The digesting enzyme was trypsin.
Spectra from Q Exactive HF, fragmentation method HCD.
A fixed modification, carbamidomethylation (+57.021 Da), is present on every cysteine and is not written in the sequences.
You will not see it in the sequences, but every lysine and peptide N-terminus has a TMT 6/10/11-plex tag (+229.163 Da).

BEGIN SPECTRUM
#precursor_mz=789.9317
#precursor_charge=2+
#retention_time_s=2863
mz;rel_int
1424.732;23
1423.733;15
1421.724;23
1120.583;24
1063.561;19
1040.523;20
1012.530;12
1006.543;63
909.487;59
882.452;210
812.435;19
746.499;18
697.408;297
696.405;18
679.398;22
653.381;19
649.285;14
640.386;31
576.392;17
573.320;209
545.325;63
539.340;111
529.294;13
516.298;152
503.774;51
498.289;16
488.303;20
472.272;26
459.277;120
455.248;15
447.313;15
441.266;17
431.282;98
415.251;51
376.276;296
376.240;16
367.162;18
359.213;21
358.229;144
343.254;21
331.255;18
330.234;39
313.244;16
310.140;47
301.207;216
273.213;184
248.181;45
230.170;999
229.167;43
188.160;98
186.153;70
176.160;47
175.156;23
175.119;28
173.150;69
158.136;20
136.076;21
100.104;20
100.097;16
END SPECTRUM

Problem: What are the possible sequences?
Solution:
#1 AGTGGPPDGTYK	secure, 99%

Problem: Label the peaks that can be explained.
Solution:
* 136.08 = immonium Y
* 230.17 = tag ion
* 273.21 = a1
* 301.21 = b1
* 310.14 = int. PPD
* 330.23 = a2
* 358.23 = b2
* 367.16 = int. GPPD
* 376.28 = y1
* 431.28 = a3
* 441.27 = b3-18
* 455.25 = y6(2+)
* 459.28 = b3
* 488.30 = a4
* 498.29 = b4-18
* 503.77 = y7(2+)
* 516.30 = b4
* 539.34 = y2
* 545.33 = a5
* 573.32 = b5
* 640.39 = y3
* 679.40 = y4-18
* 697.41 = y4
* 812.44 = y5
* 882.45 = b8
* 909.49 = y6
* 1006.54 = y7
* 1012.53 = a10
* 1040.52 = b10
* 1063.56 = y8
* 1120.58 = y9

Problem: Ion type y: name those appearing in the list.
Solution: y1, y2, y3, y4, y5, y6, y7, y8 and y9.

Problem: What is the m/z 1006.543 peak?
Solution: For m/z 1006.543, the assignment is y7: the last 7 residues (PPDGTYK), charge 1+.